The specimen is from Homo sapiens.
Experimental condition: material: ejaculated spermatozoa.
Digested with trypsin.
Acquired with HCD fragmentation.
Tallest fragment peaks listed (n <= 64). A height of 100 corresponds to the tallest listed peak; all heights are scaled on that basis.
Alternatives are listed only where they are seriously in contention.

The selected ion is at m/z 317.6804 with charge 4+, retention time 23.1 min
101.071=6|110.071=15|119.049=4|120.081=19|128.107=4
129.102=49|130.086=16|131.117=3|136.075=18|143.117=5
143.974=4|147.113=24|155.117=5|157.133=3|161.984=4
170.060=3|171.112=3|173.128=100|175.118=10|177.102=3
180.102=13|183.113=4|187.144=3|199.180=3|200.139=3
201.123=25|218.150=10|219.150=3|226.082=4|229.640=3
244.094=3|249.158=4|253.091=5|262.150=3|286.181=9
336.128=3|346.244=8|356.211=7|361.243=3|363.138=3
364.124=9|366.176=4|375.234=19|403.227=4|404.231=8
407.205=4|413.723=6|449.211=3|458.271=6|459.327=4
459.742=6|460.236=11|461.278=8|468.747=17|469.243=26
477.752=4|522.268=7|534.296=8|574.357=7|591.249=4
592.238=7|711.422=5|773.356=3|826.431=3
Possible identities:
1) ISLQDHLDKAK (confidence 0.99)
Modifications: none
Mass error: -0.6 ppm
Explained intensity: 61%
Precursor neutral mass: 1266.692 Da
Residues whose order the peaks leave open: I1-S2
Fragment ions:
ion	m/z
y1	147.11
y2	218.15
y3	346.24
y4	461.28
y5	574.36
y6	711.42
y6^2	356.21
y7	826.43
y7^2	413.72
y8^2	477.75
y9^2	534.30
b2	201.12
y1-18	129.10
y1-17	130.09
y2-18	200.14
y8-18^2	468.75
y8-17^2	469.24
b2-18	183.11
a2	173.13
int QD	244.09
int DH	253.09
int DHL	366.18
immonium Q	101.07
immonium H	110.07